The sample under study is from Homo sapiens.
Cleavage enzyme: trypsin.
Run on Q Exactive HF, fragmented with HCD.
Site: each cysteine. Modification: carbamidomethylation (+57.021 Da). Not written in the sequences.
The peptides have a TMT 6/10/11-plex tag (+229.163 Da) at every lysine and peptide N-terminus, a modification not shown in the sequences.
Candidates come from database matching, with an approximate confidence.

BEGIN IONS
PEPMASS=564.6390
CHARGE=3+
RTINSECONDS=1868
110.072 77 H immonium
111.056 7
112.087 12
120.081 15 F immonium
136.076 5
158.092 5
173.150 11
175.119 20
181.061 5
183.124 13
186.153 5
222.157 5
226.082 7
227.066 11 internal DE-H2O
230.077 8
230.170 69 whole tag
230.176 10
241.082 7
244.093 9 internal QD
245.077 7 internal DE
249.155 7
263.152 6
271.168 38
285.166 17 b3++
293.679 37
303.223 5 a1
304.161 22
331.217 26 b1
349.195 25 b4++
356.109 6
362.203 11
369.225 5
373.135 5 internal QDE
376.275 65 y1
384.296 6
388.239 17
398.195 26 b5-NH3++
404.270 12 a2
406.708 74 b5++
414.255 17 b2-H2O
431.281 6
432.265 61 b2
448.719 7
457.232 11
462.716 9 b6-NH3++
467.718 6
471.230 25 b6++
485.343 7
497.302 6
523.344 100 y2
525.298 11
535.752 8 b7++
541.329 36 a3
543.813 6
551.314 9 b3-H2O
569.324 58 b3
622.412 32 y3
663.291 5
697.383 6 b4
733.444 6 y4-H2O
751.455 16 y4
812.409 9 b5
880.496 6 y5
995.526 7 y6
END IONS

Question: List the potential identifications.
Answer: TTHQDEEVFK - 99%